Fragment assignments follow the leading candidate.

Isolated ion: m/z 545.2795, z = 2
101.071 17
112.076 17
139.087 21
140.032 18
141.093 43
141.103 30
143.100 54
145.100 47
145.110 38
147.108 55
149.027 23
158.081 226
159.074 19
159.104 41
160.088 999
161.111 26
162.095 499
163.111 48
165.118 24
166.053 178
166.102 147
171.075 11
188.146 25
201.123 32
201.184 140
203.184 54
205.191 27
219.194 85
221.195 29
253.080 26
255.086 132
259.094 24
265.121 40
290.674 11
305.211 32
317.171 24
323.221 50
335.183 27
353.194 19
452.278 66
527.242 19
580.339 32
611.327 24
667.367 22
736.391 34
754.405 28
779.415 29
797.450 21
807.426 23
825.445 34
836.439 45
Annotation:
- y1 +M[+15.9949], 166.05
- y2 +V, 265.12
- b1 +[+304.2054]-F, 452.28
- b2 +Q, 580.34
- b3 +S, 667.37
- b4 +S, 754.41
- b5 +A, 825.45
- y2-CH4SO, 201.12
- b4-H2O, 736.39
- b5-H2O, 807.43
- a5, 797.45
- imm(Q), 101.07
- whole tag, 305.21
Peptide call: [+304.2054]-FQSSAVM[+15.9949] 85% / something else 15%
PTMs: an iTRAQ 8-plex tag on the N-terminus and oxidation on M7 | Elemental formula: C40[13C]7H76N11[15N]O15S | Precursor mass error: -3.2 ppm | Share of listed intensity explained: 15% | Neutral mass: 1088.544 Da | Residues whose order the peaks leave open: none

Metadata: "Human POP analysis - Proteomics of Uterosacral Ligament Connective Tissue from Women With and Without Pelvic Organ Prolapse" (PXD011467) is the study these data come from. The sample comes from Homo sapiens. Tissue ground in liquid nitrogen, extracted in SDS/DTT/Tris buffer at 95 °C with sonication, tryptic digestion, iTRAQ labelling, LC-MS/MS on a Q Exactive. Recorded for this sample: material: uterosacral ligament connective tissue. The protease here was trypsin. Data were collected on Q Exactive.